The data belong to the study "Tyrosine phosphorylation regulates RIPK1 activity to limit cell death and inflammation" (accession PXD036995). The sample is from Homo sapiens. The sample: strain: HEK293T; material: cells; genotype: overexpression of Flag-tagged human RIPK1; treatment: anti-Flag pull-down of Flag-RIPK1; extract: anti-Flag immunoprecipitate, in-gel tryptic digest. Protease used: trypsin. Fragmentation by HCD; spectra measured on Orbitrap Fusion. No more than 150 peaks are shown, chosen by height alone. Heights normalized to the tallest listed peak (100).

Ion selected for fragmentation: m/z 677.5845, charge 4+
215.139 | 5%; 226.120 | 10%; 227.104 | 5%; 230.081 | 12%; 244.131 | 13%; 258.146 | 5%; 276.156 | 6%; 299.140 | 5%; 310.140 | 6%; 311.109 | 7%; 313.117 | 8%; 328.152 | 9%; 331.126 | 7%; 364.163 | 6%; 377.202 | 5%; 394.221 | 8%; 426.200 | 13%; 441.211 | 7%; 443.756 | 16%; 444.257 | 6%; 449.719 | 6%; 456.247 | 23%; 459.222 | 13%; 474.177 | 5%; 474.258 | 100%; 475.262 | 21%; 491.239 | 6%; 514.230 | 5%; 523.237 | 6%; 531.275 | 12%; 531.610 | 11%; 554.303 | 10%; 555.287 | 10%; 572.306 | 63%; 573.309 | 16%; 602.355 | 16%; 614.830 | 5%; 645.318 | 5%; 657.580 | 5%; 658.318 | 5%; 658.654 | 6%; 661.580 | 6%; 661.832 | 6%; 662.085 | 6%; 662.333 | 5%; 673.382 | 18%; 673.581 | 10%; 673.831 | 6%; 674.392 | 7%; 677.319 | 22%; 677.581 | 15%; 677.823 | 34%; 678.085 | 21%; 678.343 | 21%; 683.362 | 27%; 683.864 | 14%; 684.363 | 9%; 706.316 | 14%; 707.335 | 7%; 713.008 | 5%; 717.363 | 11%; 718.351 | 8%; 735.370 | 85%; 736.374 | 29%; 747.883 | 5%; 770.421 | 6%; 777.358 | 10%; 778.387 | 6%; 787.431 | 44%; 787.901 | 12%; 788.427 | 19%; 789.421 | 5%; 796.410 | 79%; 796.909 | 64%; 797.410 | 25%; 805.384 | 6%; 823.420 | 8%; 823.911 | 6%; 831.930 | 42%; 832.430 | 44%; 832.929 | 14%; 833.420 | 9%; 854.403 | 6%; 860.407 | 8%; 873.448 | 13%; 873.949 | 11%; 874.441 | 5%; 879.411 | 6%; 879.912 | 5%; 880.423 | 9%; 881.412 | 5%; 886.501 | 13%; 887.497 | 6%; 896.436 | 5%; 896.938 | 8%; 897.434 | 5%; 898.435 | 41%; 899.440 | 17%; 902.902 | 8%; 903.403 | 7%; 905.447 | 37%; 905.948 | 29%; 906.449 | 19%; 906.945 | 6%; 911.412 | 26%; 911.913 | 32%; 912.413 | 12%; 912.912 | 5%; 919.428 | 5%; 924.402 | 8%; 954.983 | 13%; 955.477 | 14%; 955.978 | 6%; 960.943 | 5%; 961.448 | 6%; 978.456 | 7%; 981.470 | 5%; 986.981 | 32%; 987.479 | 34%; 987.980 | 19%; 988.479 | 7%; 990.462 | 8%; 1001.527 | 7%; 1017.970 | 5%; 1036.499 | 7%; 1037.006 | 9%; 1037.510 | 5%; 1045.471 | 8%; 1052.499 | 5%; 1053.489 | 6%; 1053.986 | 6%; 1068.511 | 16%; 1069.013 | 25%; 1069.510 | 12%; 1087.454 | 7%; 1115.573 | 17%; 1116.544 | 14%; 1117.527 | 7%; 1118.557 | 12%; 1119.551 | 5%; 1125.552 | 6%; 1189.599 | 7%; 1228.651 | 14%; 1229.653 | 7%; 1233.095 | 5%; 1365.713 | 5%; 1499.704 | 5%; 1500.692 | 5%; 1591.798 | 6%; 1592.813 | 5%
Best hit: KN[Deamidated]GGTLYYM[Oxidation]APEHLNDVNAKPTEK, 0.99
Calculated mass: 2706.2959 Da
Explained intensity: 82%
Bonds covered: 21 of 23
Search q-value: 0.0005
Protein's organism: Homo sapiens
Neutral mass: 2706.309 Da
Fragment annotation: 276.156 (y2+); 377.202 (y3+); 474.258 (y4+); 602.355 (y5+); 673.382 (y6+); 787.431 (y7+); 394.221 (y7++); 886.501 (y8+); 443.756 (y8++); 1001.527 (y9+); 1115.573 (y10+); 1228.651 (y11+); 614.830 (y11++); 1365.713 (y12+); 683.362 (y12++); 747.883 (y13++); 1591.798 (y14+); 796.410 (y14++); 531.275 (y14+++); 831.930 (y15++); 905.447 (y16++); 986.981 (y17++); 658.318 (y17+++); 1068.511 (y18++); 860.407 (y23+++); 244.131 (b2+); 459.222 (b5+); 572.306 (b6+); 735.370 (b7+); 898.435 (b8+); 449.719 (b8++); 1045.471 (b9+); 523.237 (b9++); 911.412 (b16++); 960.943 (b17++); 1017.970 (b18++); 1053.489 (b19++); 1117.527 (b20++); 854.403 (b23+++); 258.146 (y2-H2O+); 456.247 (y4-H2O+); 787.901 (y14-NH3++); 823.420 (y15-NH3++); 873.448 (y16-CH4SO++); 896.436 (y16-H2O++); 896.938 (y16-NH3++); 954.983 (y17-CH4SO++); 978.456 (y17-NH3++); 1116.544 (y19-NH3++); 226.120 (b2-H2O+); 227.104 (b2-NH3+); 441.211 (b5-H2O+); 554.303 (b6-H2O+); 555.287 (b6-NH3+); 717.363 (b7-H2O+); 718.351 (b7-NH3+); 880.423 (b8-H2O+); 881.412 (b8-NH3+); 981.470 (b9-CH4SO+); 514.230 (b9-H2O++); 902.902 (b16-NH3++); 661.580 (precursor-CH4SO++++); 677.581 (precursor++++); 215.139 (TL internal); 310.140 (PTE-H2O internal); 311.109 (YM[Oxidation] internal); 328.152 (PTE internal); 331.126 (N[Deamidated]GGT internal); 364.163 (PEH internal); 706.316 (PEHLND internal); 444.257 (y8++ isotope); 475.262 (y4+ isotope); 531.610 (y14+++ isotope); 573.309 (b6+ isotope); 658.654 (y17+++ isotope); 661.832 (precursor-CH4SO++++ isotope); 662.085 (precursor-CH4SO++++ 2nd isotope); 662.333 (precursor-CH4SO++++ 3rd isotope); 674.392 (y6+ isotope); 683.864 (y12++ isotope); 684.363 (y12++ 2nd isotope); 736.374 (b7+ isotope); 796.909 (y14++ isotope); 797.410 (y14++ 2nd isotope); 832.430 (y15++ isotope); 832.929 (y15++ 2nd isotope); 873.949 (y16-CH4SO++ isotope); 887.497 (y8+ isotope); 897.434 (y16-NH3++ isotope); 899.440 (b8+ isotope); 903.403 (b16-NH3++ isotope); 905.948 (y16++ isotope); 906.449 (y16++ 2nd isotope); 906.945 (y16++ 3rd isotope); 911.913 (b16++ isotope); 912.413 (b16++ 2nd isotope); 912.912 (b16++ 3rd isotope); 955.477 (y17-CH4SO++ isotope); 955.978 (y17-CH4SO++ 2nd isotope); 961.448 (b17++ isotope); 987.479 (y17++ isotope); 987.980 (y17++ 2nd isotope); 988.479 (y17++ 3rd isotope); 1053.986 (b19++ isotope); 1069.013 (y18++ isotope); 1069.510 (y18++ 2nd isotope); 1229.653 (y11+ isotope); 1592.813 (y14+ isotope)